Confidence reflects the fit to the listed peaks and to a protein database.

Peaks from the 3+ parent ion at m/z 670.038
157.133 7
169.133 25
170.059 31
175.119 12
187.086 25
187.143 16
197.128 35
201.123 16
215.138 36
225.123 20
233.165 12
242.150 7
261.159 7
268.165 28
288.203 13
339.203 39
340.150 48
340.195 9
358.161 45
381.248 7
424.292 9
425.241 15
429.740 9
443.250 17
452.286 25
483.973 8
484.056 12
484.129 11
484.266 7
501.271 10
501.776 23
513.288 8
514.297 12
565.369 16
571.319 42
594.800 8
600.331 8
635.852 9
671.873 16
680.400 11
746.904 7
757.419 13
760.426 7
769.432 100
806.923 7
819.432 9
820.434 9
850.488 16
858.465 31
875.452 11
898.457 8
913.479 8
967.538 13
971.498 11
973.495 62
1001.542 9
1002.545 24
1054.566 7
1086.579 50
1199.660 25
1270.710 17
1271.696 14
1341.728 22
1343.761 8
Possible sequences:
* ELDIPVAALLDTK(+58.01)GPEIR 75%
Neutral mass: 2007.092 Da
Annotated peaks:
157.133 7 ?
169.133 25 internal PV-CO
170.059 31 ?
175.119 12 y1+
187.086 25 ?
187.143 16 ?
197.128 35 internal PV
201.123 16 ?
215.138 36 a2+
225.123 20 b2-H2O+
233.165 12 ?
242.150 7 internal VAA
261.159 7 ?
268.165 28 internal PVA
288.203 13 y2+
339.203 39 internal PVAA
340.150 48 b3-H2O+
340.195 9 ?
358.161 45 b3+
381.248 7 internal IPVA
424.292 9 ?
425.241 15 internal DIPV
429.740 9 y7++
443.250 17 internal LLDT
452.286 25 internal PVAAL
483.973 8 ?
484.056 12 ?
484.129 11 ?
484.266 7 ?
501.271 10 ?
501.776 23 ?
513.288 8 ?
514.297 12 y4+
565.369 16 internal PVAALL
571.319 42 y5+
594.800 8 ?
600.331 8 y10++
635.852 9 y11++
671.873 16 ?
680.400 11 ?
746.904 7 ?
757.419 13 y6+
760.426 7 y14-H2O++
769.432 100 y14++
806.923 7 ?
819.432 9 ?
820.434 9 ?
850.488 16 ?
858.465 31 y7+
875.452 11 ?
898.457 8 ?
913.479 8 ?
967.538 13 ?
971.498 11 ?
973.495 62 y8+
1001.542 9 ?
1002.545 24 ?
1054.566 7 ?
1086.579 50 y9+
1199.660 25 y10+
1270.710 17 ?
1271.696 14 ?
1341.728 22 y12+
1343.761 8 ?

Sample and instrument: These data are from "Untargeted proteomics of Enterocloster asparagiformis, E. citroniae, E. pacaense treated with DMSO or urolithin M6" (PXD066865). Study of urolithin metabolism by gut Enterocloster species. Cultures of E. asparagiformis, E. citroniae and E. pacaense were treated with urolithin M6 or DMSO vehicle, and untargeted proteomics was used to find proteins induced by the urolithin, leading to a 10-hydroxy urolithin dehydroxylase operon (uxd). Sample details: material: cell lysate; treatment: vehicle (DMSO); time: 4 h. Enzyme: trypsin. The spectra were recorded on Orbitrap Fusion.